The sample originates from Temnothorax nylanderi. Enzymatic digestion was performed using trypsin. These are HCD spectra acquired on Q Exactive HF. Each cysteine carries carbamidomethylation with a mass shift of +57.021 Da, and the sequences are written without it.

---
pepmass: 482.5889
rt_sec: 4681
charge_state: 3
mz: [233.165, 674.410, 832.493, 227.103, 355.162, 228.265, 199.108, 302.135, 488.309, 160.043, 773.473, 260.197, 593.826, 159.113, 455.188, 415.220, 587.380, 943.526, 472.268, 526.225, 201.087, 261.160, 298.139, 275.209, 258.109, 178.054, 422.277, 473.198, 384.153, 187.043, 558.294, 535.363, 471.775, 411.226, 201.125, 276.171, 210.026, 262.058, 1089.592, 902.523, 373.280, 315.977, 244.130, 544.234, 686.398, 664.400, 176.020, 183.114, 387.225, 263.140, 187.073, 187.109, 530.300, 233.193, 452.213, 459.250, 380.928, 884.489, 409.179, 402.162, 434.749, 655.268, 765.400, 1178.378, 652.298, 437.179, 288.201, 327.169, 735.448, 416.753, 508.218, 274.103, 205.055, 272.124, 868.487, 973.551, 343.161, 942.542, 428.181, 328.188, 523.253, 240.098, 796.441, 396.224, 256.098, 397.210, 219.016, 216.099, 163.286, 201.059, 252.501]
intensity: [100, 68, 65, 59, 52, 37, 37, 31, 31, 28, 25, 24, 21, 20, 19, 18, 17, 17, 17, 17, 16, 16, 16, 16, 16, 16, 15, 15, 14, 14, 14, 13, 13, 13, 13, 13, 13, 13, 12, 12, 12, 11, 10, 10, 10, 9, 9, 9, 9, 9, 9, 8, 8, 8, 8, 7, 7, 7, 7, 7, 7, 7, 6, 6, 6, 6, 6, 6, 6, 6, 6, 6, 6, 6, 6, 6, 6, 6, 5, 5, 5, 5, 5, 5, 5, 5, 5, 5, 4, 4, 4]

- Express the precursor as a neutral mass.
  1444.745 Da, where the mass equals 3 times (m/z − 1.00728).

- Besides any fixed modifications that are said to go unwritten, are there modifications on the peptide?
  No modifications to list.

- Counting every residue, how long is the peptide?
  It contains 15 residues.

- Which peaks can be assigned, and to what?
  216.099 b_3
240.098 int. GEA-18
258.109 int. GEA
260.197 y_2
272.124 int. EAA
274.103 int. SGE
302.135 int. SVD
328.188 int. VDL
373.280 y_3
384.153 b_5-18
402.162 b_5
415.220 int. EVSV
455.188 b_6-18
473.198 b_6
488.309 y_4
526.225 b_7-18
544.234 b_7
587.380 y_5
655.268 b_8-18
674.410 y_6
773.473 y_7
902.523 y_8
973.551 y_9

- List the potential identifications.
  AGSGEAAEVSVDLLK
Confidence: 0.99

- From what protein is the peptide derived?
  Apolipophorins (LOC112453878, A0A6J1PMU0, Temnothorax curvispinosus), residues 360 to 374 (not unique: other genes encoding it, 1).

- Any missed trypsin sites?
  Zero.

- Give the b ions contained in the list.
  b3, b5, b6 and b7.

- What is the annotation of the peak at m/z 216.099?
  At m/z 216.099 the ion is b_3, which denotes the first 3 residues (AGS), charge 1+.